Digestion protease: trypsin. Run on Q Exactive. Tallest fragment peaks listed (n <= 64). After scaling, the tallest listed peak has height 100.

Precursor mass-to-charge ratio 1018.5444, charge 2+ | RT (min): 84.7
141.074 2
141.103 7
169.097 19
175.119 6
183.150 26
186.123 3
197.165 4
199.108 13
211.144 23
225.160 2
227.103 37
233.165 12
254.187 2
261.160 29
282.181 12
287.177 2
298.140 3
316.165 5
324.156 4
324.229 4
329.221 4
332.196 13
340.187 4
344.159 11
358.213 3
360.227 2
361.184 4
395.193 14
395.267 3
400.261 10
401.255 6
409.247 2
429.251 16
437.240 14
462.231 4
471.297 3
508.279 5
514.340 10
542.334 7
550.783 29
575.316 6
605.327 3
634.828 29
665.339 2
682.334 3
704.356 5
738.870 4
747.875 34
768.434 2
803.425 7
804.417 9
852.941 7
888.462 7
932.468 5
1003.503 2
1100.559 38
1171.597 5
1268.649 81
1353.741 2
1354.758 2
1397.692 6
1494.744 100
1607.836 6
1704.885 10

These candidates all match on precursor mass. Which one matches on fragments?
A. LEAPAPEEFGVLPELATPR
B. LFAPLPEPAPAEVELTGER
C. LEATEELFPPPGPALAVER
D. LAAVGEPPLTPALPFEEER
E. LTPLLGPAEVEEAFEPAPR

B fits best.

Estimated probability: 99%
Fragment ions:
y1: 175.119
y3: 361.184
y4: 462.231
y5: 575.316
y6: 704.356
y7: 803.425
y8: 932.468
y9: 1003.503
y10: 1100.559
y10^2: 550.783
y11: 1171.597
y12: 1268.649
y12^2: 634.828
y13: 1397.692
y14: 1494.744
y14^2: 747.875
y15: 1607.836
y15^2: 804.417
y16: 1704.885
y16^2: 852.941
y17^2: 888.462
b2: 261.160
b3: 332.196
b4: 429.251
b5: 542.334
b7: 768.434
y3-17: 344.159
y14-18^2: 738.870
a2: 233.165
a4: 401.255
a5: 514.340
int. AP-28: 141.103
int. AP: 169.097
int. PL-28: 183.150
int. PE-28: 199.108
int. PL: 211.144
int. PE: 227.103
int. APL: 282.181
int. EPA: 298.140
int. FAP: 316.165
int. PEP: 324.156
int. LPE: 340.187
int. PEPA: 395.193
int. PLPE: 437.240
int. PLPEPA: 605.327